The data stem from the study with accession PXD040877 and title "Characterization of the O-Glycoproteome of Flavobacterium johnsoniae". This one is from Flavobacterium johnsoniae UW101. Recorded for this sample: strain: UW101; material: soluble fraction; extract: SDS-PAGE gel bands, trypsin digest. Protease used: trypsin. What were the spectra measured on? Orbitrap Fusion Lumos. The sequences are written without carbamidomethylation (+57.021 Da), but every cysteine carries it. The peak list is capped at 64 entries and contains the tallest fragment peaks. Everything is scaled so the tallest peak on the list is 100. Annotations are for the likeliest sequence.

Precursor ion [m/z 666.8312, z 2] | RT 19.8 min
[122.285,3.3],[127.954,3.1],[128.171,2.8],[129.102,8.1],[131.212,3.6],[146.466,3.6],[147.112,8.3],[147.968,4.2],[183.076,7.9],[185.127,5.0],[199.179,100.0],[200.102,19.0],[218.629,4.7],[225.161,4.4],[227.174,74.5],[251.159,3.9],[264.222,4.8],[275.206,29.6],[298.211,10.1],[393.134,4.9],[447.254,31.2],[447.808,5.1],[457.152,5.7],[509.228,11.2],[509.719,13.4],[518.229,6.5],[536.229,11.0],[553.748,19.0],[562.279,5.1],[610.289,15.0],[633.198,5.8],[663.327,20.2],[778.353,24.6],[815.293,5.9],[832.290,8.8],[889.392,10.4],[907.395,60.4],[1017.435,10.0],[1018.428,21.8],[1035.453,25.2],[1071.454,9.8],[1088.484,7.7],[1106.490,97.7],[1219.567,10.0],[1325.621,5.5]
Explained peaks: y1 +K 147.112, y2 +K 275.206, y4 +GD 447.254, y5 +D 562.279, y6 +T 663.327, y7 +D 778.353, y8 +E 907.395, y9 +Q 1035.453, y9++ 518.229, y10 +A 1106.490, y10++ 553.748, y11 +L 1219.567, y11++ 610.289, b2 +LL 227.174, b3 +A 298.211, y1-H2O 129.102, y8-H2O 889.392, y9-H2O 1017.435, y9-NH3 1018.428, y9-H2O++ 509.228, y9-NH3++ 509.719, y10-H2O 1088.484, a2 199.179, int. LA 185.127, int. AQ 200.102
Peptide candidates:
  LLAQEDTDGDKK (confident, 99%)
Mods: none
Elemental formula: C55H93N15O23
Precursor error: -6.8 ppm
From protein: Candidate alpha,alpha-trehalase Glycoside hydrolase family 37 (Fjoh_1262, A5FKH1)
Location: 14-25
Precursor neutral mass: 1331.648 Da
Residues the ladder does not order: G9-D10